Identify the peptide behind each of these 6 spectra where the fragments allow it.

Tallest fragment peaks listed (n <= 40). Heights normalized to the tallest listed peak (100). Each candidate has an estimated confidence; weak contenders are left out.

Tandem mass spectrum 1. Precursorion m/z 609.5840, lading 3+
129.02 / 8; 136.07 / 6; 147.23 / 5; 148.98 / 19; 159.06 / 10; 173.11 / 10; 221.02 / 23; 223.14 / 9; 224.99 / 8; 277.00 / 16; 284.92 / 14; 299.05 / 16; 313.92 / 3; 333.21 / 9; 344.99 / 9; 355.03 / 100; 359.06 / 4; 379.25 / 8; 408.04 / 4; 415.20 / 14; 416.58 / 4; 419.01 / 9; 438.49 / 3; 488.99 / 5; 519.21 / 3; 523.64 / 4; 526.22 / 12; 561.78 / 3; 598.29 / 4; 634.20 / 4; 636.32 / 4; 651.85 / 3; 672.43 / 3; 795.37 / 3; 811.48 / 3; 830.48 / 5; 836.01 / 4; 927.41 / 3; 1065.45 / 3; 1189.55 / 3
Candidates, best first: {"KDTC[Carbamidomethyl]EEQC[Carbamidomethyl]SYFTMK": 0.90}
Mods: carbamidomethylation on C4 and carbamidomethylation on C8
Observed mass: 1825.730 Da
Order taken from the database: K1-T3, C4-E5, E6-F11, T12-M13
What each peak is: {"y4 or b8++": 526.22, "b3++": 173.11, "b3": 344.99, "y3": 379.25, "y1-H2O": 129.02, "imm Y": 136.07, "y1": 147.23, "b5": 634.20, "y8-H2O++": 523.64}

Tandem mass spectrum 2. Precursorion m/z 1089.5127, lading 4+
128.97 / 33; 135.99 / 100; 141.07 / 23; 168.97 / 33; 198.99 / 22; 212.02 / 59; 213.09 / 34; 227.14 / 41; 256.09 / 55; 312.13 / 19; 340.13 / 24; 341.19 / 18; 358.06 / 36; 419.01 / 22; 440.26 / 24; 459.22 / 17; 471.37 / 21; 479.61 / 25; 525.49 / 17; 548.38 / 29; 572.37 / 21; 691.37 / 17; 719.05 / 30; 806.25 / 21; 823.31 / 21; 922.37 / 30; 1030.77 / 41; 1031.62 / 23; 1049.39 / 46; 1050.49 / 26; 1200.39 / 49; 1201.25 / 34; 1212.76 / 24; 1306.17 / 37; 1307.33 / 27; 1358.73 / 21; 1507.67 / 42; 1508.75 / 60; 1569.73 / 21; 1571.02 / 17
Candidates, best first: {"TPMEIFVC[Carbamidomethyl]AYFMPASPNPELPDVKLPMNKDVC[Carbamidomethyl]DEGNTK": 0.90}
Mods: carbamidomethylation on C8 and carbamidomethylation on C32
Observed mass: 4354.022 Da
Order taken from the database: T1-P2, M3-E4, F6-A9, Y10-N17, P18-L20, P21-L25, P26-D30, C32-D33, G35-K38
What each peak is: {"imm Y": 135.99, "y21++": 1200.39, "b9": 1049.39, "y13": 1507.67, "y18++": 1030.77, "y1-H2O": 128.97, "y8": 922.37, "y5": 548.38, "b9 isotope": 1050.49, "y4": 419.01, "b2": 198.99, "b13-H2O": 1569.73, "y7": 823.31, "y7-NH3": 806.25, "b5": 572.37, "b3-H2O": 312.13, "b9++": 525.49, "b4": 459.22, "a6": 691.37}

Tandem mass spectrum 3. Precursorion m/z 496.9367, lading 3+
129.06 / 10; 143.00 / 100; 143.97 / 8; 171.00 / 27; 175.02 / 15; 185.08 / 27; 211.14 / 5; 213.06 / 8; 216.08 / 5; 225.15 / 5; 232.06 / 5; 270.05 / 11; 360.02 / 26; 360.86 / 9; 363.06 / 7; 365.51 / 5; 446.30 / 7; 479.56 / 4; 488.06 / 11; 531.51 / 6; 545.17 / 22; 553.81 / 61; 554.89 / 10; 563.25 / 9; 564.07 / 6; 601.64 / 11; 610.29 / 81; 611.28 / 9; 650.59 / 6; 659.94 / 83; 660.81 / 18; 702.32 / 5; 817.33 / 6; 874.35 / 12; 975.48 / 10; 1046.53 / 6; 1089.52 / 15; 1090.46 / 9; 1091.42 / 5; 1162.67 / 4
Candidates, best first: {"GIVINTGDRTVMGR": 0.99}
Mods: none
Observed mass: 1487.788 Da
Order taken from the database: G1-I2, N5-T6, G7-D8, T10-V11
What each peak is: {"a2": 143.00, "y12++": 659.94, "y11++": 610.29, "y10++": 553.81, "b2": 171.00, "y6++": 360.02, "y1": 175.02, "y10-NH3": 1089.52, "y8-NH3": 874.35, "b3": 270.05, "y5": 563.25, "y10-NH3 isotope": 1090.46, "y3": 363.06, "y8++": 446.30, "y7-NH3": 817.33, "y6-NH3": 702.32, "y2": 232.06}

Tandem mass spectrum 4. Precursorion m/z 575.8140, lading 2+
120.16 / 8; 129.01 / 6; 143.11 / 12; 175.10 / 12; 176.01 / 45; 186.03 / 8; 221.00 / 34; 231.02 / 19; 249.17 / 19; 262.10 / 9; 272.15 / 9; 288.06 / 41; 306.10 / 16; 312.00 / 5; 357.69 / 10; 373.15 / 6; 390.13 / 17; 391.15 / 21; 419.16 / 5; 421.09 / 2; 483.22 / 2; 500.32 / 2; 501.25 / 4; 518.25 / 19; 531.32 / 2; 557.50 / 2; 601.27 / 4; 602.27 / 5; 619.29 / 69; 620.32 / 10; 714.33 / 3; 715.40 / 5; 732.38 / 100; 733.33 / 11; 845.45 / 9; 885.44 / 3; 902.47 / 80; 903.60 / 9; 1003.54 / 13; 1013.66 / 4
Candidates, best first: {"FTGIITQGASR": 0.99}
Mods: none
Observed mass: 1149.613 Da
Order taken from the database: G8-A9
What each peak is: {"y7": 732.38, "y9": 902.47, "y6": 619.29, "b3-H2O": 288.06, "a2": 221.00, "a4": 391.15, "b2-H2O": 231.02, "y5": 518.25, "b2": 249.17, "y4": 390.13, "b3": 306.10, "y10": 1003.54, "y1": 175.10, "y7 isotope": 733.33, "y7-H2O++": 357.69, "y6 isotope": 620.32, "y8": 845.45, "y9 isotope": 903.60, "y2": 262.10, "y4-NH3": 373.15, "b4": 419.16, "y7-NH3": 715.40, "y6-NH3": 602.27, "y5-NH3": 501.25, "y6-H2O": 601.27, "y7-H2O": 714.33, "y9-NH3": 885.44, "y5-H2O": 500.32}

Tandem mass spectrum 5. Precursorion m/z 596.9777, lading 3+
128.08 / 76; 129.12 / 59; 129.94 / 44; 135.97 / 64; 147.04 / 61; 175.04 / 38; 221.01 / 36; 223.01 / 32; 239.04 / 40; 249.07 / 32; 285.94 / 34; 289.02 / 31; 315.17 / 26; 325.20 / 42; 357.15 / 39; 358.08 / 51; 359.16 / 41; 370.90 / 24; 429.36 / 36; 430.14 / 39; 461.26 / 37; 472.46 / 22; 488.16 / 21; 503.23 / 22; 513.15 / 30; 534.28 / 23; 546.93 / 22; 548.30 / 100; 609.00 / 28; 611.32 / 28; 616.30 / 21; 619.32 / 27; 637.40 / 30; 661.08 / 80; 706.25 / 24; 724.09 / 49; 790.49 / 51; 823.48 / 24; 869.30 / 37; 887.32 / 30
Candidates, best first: unknown
Observed mass: 1787.911 Da

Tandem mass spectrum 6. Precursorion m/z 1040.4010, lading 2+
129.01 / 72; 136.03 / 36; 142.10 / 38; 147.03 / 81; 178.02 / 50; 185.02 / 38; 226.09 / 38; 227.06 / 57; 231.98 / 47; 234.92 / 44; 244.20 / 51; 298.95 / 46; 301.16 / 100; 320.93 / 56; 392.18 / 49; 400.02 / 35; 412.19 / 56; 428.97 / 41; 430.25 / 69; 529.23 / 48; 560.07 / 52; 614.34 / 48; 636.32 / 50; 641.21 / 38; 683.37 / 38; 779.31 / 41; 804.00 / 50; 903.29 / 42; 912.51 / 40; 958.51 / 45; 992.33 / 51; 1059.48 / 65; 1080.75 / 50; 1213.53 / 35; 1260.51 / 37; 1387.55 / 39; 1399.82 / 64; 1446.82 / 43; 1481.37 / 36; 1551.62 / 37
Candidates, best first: no reliable match
Observed mass: 2078.787 Da

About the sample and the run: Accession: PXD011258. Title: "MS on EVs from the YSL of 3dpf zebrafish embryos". This sample is of Danio rerio origin. The peptides result from digestion with trypsin. The spectra come from LTQ Orbitrap, and fragmentation was by HCD. Fragment tolerance: 0.5 m/z.